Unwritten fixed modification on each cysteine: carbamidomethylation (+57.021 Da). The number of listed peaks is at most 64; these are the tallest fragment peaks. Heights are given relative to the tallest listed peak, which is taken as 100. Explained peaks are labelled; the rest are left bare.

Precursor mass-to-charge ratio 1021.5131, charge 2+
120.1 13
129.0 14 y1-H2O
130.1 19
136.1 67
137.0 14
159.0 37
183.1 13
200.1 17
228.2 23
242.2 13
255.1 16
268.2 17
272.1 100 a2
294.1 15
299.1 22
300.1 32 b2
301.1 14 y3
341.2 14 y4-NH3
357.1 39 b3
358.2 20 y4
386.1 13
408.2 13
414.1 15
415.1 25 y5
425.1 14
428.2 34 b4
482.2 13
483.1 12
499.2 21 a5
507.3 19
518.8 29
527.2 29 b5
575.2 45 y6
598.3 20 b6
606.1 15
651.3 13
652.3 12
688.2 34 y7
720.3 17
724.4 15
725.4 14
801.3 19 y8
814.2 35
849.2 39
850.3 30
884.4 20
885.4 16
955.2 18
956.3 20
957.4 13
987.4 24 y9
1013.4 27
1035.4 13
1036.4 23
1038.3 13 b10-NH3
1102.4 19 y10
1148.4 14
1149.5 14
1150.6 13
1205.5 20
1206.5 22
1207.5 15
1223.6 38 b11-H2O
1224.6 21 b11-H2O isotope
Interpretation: WIGAVAVNEDWLLCGGGPK 0.99
Elemental formula: C93H140N24O26S; Monoisotopic mass: 2041.0091 Da; Precursor error: +1.2 ppm; Share of listed intensity explained: 40%; Bonds covered: 13 of 18; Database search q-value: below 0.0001; From protein: THO complex subunit 6 (thoc6, Q9VTV1); Protein positions: 208-226; Taxon: Drosophila melanogaster; Measured neutral mass: 2041.012 Da; Residues whose order the peaks leave open: W1-I2, V7-E9, G17-K19

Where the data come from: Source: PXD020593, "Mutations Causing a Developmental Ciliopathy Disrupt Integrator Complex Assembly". The study covers Drosophila melanogaster and Homo sapiens. The protein sample was treated with trypsin for digestion. Mass spectrometer: Orbitrap Fusion. MS2 resolution: low (0.5 m/z tolerance).